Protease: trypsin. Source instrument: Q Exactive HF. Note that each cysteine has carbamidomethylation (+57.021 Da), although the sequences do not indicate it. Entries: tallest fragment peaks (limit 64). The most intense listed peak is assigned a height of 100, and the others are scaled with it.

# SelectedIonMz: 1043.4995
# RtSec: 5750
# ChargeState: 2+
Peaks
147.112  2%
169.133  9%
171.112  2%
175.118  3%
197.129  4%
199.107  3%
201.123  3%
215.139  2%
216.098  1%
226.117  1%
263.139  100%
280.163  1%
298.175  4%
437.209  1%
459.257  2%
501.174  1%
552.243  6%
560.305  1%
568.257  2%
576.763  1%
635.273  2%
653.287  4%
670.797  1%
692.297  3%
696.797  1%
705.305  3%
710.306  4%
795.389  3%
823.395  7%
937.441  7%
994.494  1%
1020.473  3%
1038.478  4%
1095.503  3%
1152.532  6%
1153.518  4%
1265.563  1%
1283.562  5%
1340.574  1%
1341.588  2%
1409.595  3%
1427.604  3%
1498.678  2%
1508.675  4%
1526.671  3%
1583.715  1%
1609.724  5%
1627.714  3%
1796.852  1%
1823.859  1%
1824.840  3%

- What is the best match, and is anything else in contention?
  1. IGEHDTGLNTGGMGSVTPVPF [99%]

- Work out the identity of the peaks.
  263.14 -> y2, 459.26 -> y4, 560.31 -> y5, 171.11 -> b2, 437.21 -> b4, 552.24 -> b5, 653.29 -> b6, 710.31 -> b7, 823.40 -> b8, 937.44 -> b9, 1038.48 -> b10, 1095.50 -> b11, 1152.53 -> b12, 576.76 -> b12 2+, 1283.56 -> b13, 1340.57 -> b14, 670.80 -> b14 2+, 1427.60 -> b15, 1526.67 -> b16, 1627.71 -> b17, 1823.86 -> b19, 635.27 -> b6-H2O, 692.30 -> b7-H2O, 1020.47 -> b10-H2O, 568.26 -> b12-NH3 2+, 1265.56 -> b13-H2O, 1409.60 -> b15-H2O, 705.31 -> b15-H2O 2+, 1508.68 -> b16-H2O, 1609.72 -> b17-H2O, 1498.68 -> a16, 169.13 -> int(PV-CO), 197.13 -> int(PV), 199.11 -> int(TP), 201.12 -> int(VT), 216.10 -> int(NT), 280.16 -> int(VTP-H2O), 298.18 -> int(VTP)

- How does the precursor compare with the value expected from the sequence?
  The m/z should be 1043.4991 in theory, so the error is +0.4 ppm.